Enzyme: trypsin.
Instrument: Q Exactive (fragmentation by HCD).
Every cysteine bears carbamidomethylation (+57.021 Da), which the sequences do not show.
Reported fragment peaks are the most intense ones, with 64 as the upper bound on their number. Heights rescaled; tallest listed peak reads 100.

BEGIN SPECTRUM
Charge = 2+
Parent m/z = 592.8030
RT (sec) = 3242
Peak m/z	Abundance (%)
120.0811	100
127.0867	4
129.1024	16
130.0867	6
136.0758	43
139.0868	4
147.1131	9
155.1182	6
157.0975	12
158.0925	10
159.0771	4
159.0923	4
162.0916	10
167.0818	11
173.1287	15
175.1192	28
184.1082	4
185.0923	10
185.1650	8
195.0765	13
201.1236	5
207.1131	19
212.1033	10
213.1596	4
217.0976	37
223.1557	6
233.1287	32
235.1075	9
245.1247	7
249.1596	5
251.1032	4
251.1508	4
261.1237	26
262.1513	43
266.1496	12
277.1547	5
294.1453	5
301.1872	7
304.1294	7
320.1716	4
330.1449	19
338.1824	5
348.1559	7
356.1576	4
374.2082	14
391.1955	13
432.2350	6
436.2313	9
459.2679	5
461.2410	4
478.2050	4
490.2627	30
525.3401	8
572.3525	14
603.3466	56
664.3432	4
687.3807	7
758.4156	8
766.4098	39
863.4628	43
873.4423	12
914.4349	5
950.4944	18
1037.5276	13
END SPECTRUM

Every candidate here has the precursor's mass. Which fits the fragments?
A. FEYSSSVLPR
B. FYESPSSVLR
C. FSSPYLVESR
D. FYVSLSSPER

Answer C: FSSPYLVESR.

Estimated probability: 0.99
Fragment ions:
F immonium 120.0811
Y immonium 136.0758
int(SP-CO) 157.0975
y(1)-NH3 158.0925
int(SP-H2O) 167.0818
y(1) 175.1192
int(SP) 185.0923
int(LV-CO) 185.1650
a(2) 207.1131
int(LV) 213.1596
b(2)-H2O 217.0976
int(PY-CO) 233.1287
b(2) 235.1075
y(2)-NH3 245.1247
int(YL-CO) 249.1596
int(PY) 261.1237
y(2) 262.1513
int(YL) 277.1547
a(3) 294.1453
b(3)-H2O 304.1294
int(SPY-H2O) 330.1449
int(SPY) 348.1559
int(PYL) 374.2082
y(3) 391.1955
y(7)++ 432.2350
int(SPYL) 461.2410
y(4) 490.2627
y(5) 603.3466
y(6) 766.4098
y(7) 863.4628
y(8) 950.4944
y(9) 1037.5276
Apparently also in the isolation window: SLHIEGSHSYIDFNR [z=3] - b(2) 201.1236, b(3) 338.1824, y(3) 436.2313, y(5) 664.3432, y(7) 914.4349